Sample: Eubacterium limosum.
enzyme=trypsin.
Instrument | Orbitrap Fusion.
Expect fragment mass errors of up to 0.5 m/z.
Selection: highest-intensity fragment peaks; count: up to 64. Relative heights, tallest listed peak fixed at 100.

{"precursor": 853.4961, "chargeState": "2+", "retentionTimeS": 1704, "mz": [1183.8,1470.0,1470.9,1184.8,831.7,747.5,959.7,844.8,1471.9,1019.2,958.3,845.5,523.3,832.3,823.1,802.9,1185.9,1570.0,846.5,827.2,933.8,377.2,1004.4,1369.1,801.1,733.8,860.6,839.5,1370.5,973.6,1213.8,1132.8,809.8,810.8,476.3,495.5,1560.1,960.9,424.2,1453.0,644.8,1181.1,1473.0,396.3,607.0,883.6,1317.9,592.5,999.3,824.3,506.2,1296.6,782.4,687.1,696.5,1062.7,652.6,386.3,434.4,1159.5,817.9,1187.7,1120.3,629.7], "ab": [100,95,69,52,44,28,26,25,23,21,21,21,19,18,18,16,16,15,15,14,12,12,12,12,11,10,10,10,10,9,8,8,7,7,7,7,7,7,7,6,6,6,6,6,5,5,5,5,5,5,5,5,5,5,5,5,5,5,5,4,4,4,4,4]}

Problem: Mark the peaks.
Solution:
b4-H2O: 377.2
y4: 476.3
b5-NH3: 506.2
b5: 523.3
y7: 747.5
precursor-H2O^2: 844.8
y8: 860.6
b9: 959.7
y9: 973.6
y11: 1183.8
y11 13C: 1184.8
b12-NH3: 1213.8
b13: 1317.9
y13: 1369.1
y14-NH3: 1453.0
y14: 1470.0
y14 13C: 1470.9
b15: 1560.1

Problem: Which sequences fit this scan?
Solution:
- HVTGQPILIGTISIEK, near certain

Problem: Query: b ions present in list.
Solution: b5, b9, b13 and b15.

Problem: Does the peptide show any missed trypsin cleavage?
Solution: No.